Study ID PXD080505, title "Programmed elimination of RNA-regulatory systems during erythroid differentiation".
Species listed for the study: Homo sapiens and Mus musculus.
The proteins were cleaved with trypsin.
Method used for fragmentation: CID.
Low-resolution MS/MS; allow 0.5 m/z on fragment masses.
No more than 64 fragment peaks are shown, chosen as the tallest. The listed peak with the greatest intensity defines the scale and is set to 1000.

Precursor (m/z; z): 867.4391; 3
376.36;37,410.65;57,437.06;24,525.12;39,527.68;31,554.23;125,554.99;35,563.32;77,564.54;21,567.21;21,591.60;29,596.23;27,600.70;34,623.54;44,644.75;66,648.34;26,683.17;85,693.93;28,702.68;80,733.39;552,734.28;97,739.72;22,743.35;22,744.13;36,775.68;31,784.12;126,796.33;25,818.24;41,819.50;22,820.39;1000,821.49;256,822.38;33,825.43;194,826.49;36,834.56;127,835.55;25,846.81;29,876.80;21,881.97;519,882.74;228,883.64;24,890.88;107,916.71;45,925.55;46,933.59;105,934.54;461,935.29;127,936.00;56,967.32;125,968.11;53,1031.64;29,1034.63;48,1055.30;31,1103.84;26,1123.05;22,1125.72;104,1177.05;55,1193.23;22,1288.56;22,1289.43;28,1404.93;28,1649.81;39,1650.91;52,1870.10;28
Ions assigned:
m/z 376.36: y1
m/z 733.39: y4
m/z 933.59: y6
m/z 1034.63: y7
m/z 967.32: b7
m/z 1125.72: b9
m/z 563.32: b9 2+
m/z 1288.56: b10
m/z 644.75: b10 2+
m/z 784.12: b12 2+
m/z 834.56: b13 2+
m/z 934.54: b15 2+
m/z 554.23: b9-H2O 2+
m/z 1649.81: b13-H2O
m/z 825.43: b13-H2O 2+
m/z 925.55: b15-H2O 2+
m/z 820.39: y5 or b6
m/z 881.97: b14-H2O 2+ or y13-H2O 2+
m/z 890.88: y13 2+ or b14 2+
m/z 734.28: y4 iso1
Rank 1: (+229.16)-AAGYDLFSAYDYTISPMEK(+229.16) (0.99)
Modified residues: a TMT 6/10/11-plex tag on the N-terminus and a TMT 6/10/11-plex tag on K19
Calculated mass: 2599.2922 Da
Precursor mass error: +1.3 ppm
Intensity explained: 66%
Bonds covered: 7 of 18
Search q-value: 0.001
From protein: Deoxyuridine 5'-triphosphate nucleotidohydrolase (Dut, Q9CQ43)
Protein positions: 43-61
Residues whose order the peaks leave open: A1-F7, S8-A9, D11-Y12, I14-S15, P16-E18